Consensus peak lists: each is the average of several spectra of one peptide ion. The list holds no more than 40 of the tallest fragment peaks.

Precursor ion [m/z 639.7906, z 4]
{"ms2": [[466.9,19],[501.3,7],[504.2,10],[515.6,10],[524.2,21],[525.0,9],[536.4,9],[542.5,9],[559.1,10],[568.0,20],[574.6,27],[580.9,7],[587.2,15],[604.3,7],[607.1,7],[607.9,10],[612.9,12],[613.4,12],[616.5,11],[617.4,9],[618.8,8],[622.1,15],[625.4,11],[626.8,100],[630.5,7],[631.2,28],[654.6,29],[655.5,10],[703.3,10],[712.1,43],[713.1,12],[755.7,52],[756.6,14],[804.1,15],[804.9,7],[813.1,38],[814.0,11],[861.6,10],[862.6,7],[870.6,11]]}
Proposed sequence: KGSLDSDNDDSDC[Carbamidomethyl]PYSEKVPSIK (90%)
Molecular formula: C105H166N28O44S
Explained intensity: 38%
Source protein: Electrogenic sodium bicarbonate cotransporter 1 (Slc4a4, Q9JI66)
Position in protein: 1024-1046
Taxon: Rattus norvegicus
Residues the ladder does not order: K1-D5, S6-D7, C13-K23
What each peak is:
y11++: 654.6
y12++: 712.1
y13++: 755.7
y14++: 813.1
y15+++: 580.9
b5: 501.3
b7: 703.3
b9++: 466.9
b10++: 524.2
b11++: 568.0
b12++: 625.4

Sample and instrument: Sampled organism(s): Rattus norvegicus. MS2 fragmentation method: CID. Fragment masses are of low resolution, good to about 0.5 m/z.